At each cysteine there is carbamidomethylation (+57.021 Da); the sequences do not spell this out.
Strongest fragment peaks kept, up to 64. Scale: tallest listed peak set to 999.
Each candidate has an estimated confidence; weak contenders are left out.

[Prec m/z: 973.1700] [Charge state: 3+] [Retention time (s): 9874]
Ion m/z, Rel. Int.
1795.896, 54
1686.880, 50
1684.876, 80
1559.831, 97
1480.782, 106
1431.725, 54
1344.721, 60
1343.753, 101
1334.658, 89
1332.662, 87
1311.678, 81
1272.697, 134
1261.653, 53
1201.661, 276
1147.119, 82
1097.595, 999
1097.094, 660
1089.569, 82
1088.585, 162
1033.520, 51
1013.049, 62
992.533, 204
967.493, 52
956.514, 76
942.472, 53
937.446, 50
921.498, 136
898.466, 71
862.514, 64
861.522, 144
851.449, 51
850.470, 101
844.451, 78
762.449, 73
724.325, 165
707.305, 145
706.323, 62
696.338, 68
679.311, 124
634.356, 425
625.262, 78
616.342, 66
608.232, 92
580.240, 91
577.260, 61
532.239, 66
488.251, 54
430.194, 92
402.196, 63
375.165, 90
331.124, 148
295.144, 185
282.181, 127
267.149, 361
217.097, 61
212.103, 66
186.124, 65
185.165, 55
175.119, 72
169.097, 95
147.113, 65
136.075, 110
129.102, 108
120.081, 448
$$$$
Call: FFTDNVPALVQGFHAAPQDVKPNYLK picked at isotope +1 (90%)
PTMs: none | Monoisotopic mass: 2915.4970 Da | Intensity explained: 73% | Protein's organism: Homo sapiens | Measured neutral mass: 2916.488 Da (M+1 peak)
Fragment assignments:
* 120.08 = imm(F)
* 129.10 = y1-H2O
* 136.08 = imm(Y)
* 147.11 = y1
* 169.10 = internal-PA
* 212.10 = internal-PN
* 267.15 = a2
* 282.18 = internal-PAL
* 295.14 = b2
* 331.12 = internal-TDN
* 375.17 = internal-PNY
* 430.19 = internal-TDNV
* 488.25 = internal-PNYL
* 608.23 = b5-NH3
* 625.26 = b5
* 634.36 = y5
* 696.34 = a6
* 706.32 = b6-H2O
* 707.31 = b6-NH3
* 724.33 = b6
* 762.45 = y6
* 861.52 = y7
* 898.47 = y16-NH3^2+
* 956.51 = y17^2+
* 1013.05 = y18^2+
* 1088.59 = y20-NH3^2+
* 1097.09 = y20^2+
* 1097.60 = y20^2+ isotope
* 1201.66 = y10
* 1272.70 = y11
* 1311.68 = y24^2+
* 1343.75 = y12
* 1480.78 = y13
* 1684.88 = y15
* 1795.90 = b17-NH3

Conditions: The sample was obtained from Homo sapiens. Sample conditions: run type: fraction series; strain: HEK293; material: cells; dose: 250 µg peptide; fraction: 06. Protease used: trypsin. Ion dissociation was performed by HCD.